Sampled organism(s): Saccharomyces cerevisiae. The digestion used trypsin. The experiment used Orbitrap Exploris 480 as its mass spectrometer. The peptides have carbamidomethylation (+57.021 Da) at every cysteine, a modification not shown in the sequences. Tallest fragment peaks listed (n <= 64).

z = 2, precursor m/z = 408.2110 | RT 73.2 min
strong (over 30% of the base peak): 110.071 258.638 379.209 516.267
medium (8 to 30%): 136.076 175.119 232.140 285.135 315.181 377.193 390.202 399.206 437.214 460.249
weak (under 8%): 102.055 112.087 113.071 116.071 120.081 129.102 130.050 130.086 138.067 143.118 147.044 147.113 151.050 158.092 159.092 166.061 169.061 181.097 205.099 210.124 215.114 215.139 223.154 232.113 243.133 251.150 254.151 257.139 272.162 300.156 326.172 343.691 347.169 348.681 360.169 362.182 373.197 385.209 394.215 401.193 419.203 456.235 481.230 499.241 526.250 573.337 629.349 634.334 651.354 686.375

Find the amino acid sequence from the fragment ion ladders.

At charge 2+, a precursor m/z of 408.2110 gives a neutral mass of 814.407 Da.

With water plus a proton (19.018) as the starting point, the y ladder from the C-terminus reads:
y1 175.119: +156.101 = R
y2 232.140: +57.021 = G
y3 379.209: +147.069 = F
y4 516.267: +137.058 = H
y5 629.349: +113.082 = L/I
y6 686.375: +57.026 = G
Intact peptide (MH+) less the final y ion: 129.04 = perhaps E

The b series goes from the N-terminus, and its starting value is a proton (1.007):
b1 130.050: +129.043 = perhaps E
b3 300.156: +170.106 = possibly A + V, or G + L/I (order not shown)
b4 437.214: +137.058 = H
Whole peptide (MH+, less water) minus the last b ion: 360.19 = residues not identified by this step

Partial sequence: {129.043}GLHFGR. L is written for L/I.

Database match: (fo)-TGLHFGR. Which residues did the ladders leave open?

129.043 Da is (fo)-T, whose residues add up to 129.043.
Total: 814.409 Da calculated, 814.407 Da from the precursor.

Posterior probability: 0.90
Fragment assignments:
516.267,y4
379.209,y3
258.638,y4 2+
110.071,imm H
232.140,y2
175.119,y1
399.206,precursor-H2O 2+
437.214,b4
315.181,y5 2+
285.135,int HF
343.691,y6 2+
629.349,y5
120.081,imm F
257.139,int HF-CO
272.162,a3
499.241,y4-NH3
362.182,y3-NH3
158.092,y1-NH3
169.061,b2-H2O
215.114,y2-NH3
112.087,imm R-NH3
686.375,y6
102.055,a1
251.150,int LH
130.050,b1
419.203,b4-H2O
300.156,b3
223.154,int LH-CO
205.099,int FG